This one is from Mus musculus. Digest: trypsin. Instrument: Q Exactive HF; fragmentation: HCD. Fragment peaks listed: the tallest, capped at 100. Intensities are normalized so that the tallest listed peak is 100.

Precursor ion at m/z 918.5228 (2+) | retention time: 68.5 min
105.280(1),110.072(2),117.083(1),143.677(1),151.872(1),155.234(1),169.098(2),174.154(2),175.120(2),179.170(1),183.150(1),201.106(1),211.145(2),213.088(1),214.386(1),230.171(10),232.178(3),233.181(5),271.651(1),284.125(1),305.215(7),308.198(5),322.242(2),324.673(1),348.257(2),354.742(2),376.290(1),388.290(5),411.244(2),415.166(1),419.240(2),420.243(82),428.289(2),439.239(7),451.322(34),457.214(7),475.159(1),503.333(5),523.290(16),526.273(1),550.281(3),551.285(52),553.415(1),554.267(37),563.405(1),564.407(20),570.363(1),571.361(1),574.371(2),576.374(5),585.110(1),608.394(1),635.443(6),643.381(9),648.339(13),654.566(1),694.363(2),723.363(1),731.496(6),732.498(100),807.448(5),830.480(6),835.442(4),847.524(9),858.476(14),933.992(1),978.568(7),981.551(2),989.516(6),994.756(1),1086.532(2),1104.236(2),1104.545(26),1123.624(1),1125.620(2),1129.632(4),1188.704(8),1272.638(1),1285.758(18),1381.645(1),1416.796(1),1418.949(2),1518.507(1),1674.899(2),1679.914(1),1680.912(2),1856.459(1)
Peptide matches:
1) [+304.2071]-DMPPLMDPALK[+304.2071] (secure)
Mods: a TMTpro tag on the N-terminus and a TMTpro tag on K11 | Molecular formula: C70[13C]14H140N14[15N]4O22S2 | Calculated monoisotopic mass: 1835.0182 Da | Cleavages seen: 9 of 10 | Species: Mus musculus | Neutral mass: 1835.031 Da | Order not shown by the fragments: P4-L5
Assigned peaks: 169.098 = int PA, 183.150 = int PL-CO, 211.145 = int PL, 213.088 = int DP, 284.125 = int DPA, 305.215 = whole tag, 308.198 = int PPL, 415.166 = int MDPA, 420.243 = b1, 439.239 = int MPPL, 451.322 = y1, 457.214 = int PLMD, 523.290 = a2, 551.285 = b2, 554.267 = int PPLMD, 564.407 = y2, 635.443 = y3, 643.381 = y9++, 648.339 = b3, 732.498 = y4, 830.480 = a5, 847.524 = y5, 858.476 = b5, 978.568 = y6, 989.516 = b6, 1086.532 = b7-H2O, 1104.545 = b7, 1188.704 = y8, 1272.638 = b9, 1285.758 = y9, 1416.796 = y10